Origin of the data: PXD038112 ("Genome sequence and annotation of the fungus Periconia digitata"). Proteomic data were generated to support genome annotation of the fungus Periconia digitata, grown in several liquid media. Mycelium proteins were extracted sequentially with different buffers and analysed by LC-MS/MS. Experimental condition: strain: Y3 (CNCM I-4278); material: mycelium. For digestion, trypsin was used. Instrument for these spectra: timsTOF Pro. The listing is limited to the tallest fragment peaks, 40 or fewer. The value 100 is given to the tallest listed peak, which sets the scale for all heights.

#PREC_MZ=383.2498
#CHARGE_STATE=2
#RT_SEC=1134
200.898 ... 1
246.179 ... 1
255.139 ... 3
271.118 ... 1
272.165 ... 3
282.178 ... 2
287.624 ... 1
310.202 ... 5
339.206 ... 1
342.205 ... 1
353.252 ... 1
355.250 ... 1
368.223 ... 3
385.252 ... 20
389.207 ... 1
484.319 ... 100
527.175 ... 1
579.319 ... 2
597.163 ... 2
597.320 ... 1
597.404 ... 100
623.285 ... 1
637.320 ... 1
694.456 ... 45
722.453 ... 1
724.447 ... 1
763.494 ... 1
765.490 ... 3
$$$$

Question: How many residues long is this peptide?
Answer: Residue count: 7.

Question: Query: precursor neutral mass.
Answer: Neutral mass = 2 × (m/z − 1.00728) = 764.485 Da.

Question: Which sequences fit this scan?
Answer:
- APIVIPR, confident

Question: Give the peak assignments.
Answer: {"y2": 272.165, "y3": 385.252, "y4": 484.319, "y5": 597.404, "y6": 694.456, "b3": 282.178, "y2-NH3": 255.139, "y3-NH3": 368.223, "precursor": 765.490}

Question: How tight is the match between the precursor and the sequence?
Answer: Referenced to the computed m/z of 383.2527, the error is -7.6 ppm.

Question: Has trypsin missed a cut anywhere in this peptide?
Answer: Zero.

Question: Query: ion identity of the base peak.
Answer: The peak at m/z 597.404 is assigned to y5, which represents the last 5 residues (IVIPR), charge 1+.